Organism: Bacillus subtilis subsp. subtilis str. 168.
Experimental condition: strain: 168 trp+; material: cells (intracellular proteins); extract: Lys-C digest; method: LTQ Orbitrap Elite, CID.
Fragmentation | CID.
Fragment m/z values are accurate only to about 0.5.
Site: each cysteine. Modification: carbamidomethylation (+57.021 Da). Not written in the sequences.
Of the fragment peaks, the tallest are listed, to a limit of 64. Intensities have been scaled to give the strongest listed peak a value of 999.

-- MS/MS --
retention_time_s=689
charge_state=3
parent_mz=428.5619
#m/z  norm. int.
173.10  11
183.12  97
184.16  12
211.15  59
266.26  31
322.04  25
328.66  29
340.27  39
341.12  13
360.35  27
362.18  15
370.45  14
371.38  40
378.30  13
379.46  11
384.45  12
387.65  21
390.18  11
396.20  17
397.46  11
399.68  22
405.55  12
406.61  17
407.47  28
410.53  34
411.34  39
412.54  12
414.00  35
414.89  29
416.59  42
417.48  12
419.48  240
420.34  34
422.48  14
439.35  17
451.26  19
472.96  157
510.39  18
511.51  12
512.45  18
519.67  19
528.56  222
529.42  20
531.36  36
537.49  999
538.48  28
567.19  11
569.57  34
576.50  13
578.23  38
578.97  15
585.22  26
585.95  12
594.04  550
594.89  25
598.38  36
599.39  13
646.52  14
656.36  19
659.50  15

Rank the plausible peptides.
PLEVAQDRNNK [very high]

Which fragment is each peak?
a_2+ = 183.12 | b_2+ = 211.15 | b_3+ = 340.27 | y_8++ = 472.96 | y_9-H2O++ = 528.56 | y_4+ = 531.36 | y_9++ = 537.49 | b_10++ = 569.57 | y_10++ = 594.04

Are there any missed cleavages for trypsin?
The enzyme failed to cut after R8, giving a count of 1.

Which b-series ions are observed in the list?
b2, b3 and b10.